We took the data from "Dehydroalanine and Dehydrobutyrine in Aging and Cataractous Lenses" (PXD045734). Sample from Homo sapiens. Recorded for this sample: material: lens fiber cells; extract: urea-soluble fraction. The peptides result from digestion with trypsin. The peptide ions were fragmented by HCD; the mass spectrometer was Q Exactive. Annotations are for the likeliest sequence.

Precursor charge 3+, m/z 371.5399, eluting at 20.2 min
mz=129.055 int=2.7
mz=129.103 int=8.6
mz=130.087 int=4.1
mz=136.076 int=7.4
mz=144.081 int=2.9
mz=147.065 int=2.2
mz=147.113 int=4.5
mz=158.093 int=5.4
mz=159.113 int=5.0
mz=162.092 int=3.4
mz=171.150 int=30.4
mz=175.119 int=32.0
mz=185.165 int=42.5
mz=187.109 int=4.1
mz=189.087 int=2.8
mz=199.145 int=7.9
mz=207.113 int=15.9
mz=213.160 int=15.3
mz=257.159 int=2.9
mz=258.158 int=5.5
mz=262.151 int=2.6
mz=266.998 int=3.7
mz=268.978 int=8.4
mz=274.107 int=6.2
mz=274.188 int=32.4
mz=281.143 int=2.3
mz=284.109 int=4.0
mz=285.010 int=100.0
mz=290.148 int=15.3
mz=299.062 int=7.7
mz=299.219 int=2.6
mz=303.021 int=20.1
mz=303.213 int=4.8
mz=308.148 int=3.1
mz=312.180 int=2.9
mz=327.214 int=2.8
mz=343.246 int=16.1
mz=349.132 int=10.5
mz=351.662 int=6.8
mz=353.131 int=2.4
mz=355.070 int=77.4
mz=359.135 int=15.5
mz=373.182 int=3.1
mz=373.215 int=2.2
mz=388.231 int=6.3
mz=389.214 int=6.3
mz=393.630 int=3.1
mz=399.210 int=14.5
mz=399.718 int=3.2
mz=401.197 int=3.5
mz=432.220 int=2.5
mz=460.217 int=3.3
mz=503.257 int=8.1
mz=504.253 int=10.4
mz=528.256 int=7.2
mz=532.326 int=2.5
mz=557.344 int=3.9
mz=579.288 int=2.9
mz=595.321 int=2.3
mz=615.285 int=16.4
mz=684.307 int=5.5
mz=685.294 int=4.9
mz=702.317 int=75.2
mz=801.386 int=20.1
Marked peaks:
m/z 158.093: y1-NH3
m/z 175.119: y1
m/z 185.165: a2
m/z 213.160: b2
m/z 308.148: y5²⁺
m/z 312.180: y2
m/z 351.662: y6²⁺
m/z 399.210: y3
m/z 401.197: y7²⁺
m/z 528.256: y4
m/z 615.285: y5
m/z 684.307: y6-H2O
m/z 685.294: y6-NH3
m/z 702.317: y6
m/z 801.386: y7
Candidate sequences: {"VIVVSSESHR": "99%"}
Formula: C47H81N15O16; Monoisotopic mass: 1111.5986 Da; Error: -0.6 ppm; From protein: WW domain-containing oxidoreductase (WWOX, Q9NZC7); Protein positions: 255-264; Taxon: Homo sapiens; Measured neutral mass: 1111.598 Da; Order taken from the database: V1-I2